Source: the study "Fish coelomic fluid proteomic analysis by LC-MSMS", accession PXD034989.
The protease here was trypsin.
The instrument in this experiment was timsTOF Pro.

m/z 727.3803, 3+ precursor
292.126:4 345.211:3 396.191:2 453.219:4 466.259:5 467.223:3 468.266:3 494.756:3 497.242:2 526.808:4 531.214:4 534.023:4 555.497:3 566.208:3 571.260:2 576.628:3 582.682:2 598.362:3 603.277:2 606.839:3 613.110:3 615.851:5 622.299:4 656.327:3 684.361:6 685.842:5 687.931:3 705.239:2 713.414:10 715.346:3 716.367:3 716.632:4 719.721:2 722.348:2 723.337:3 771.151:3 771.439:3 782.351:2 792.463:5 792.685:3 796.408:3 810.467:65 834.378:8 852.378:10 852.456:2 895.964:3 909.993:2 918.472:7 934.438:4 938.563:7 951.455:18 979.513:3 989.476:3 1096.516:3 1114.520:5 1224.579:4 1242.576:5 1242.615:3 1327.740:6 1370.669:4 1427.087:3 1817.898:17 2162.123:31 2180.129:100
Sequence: EPQREPDVYQKPPTGLPTK
Probability correct: 90%
Mods: none | Chemical formula: C97H154N26O31 | Precursor mass error: -3.8 ppm | Intensity explained: 67% | Bonds covered: 7 of 18 | Observed mass: 2179.119 Da
Peak labels: internal YQ 292.126, y3 345.211, b8-H2O++ 467.223, y6-H2O 598.362, internal PDVYQ 603.277, y11-NH3++ 606.839, b5-H2O 622.299, b11++ 685.842, y7 713.414, internal PQREPD 723.337, y8-H2O 792.463, y8 810.467, b7-H2O 834.378, b7 852.378, b16++ 918.472, b8-NH3 934.438, y9 938.563, b8 951.455, b9-H2O 1096.516, b9 1114.520, b10-H2O 1224.579, b10 1242.576, b11 1370.669, b16-H2O 1817.898, precursor 2180.129